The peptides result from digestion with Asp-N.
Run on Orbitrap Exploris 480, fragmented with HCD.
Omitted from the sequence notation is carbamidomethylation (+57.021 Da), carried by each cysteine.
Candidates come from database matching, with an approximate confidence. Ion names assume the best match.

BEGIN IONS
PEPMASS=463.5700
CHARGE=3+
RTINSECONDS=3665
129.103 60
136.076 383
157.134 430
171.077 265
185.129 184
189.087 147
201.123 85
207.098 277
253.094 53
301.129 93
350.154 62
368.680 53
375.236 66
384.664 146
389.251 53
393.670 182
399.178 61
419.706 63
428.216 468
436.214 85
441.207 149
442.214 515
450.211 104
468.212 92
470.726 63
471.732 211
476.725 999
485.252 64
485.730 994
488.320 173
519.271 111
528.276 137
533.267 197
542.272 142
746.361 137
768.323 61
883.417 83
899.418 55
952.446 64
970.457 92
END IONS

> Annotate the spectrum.
207.098: y(2), 185.129: b(2), 485.252: b(4), 746.361: b(6), 883.417: b(7), 442.214: b(7) 2+, 970.457: b(8), 485.730: b(8) 2+, 542.272: b(9) 2+, 189.087: y(2)-H2O, 952.446: b(8)-H2O, 476.725: b(8)-H2O 2+, 533.267: b(9)-H2O 2+, 157.134: a(2), 201.123: internal SL, 301.129: internal YH, 399.178: internal HFN, 136.076: imm(Y)

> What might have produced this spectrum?
ALYHFNHSLVTS
Confidence in the match: very strong

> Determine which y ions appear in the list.
y2.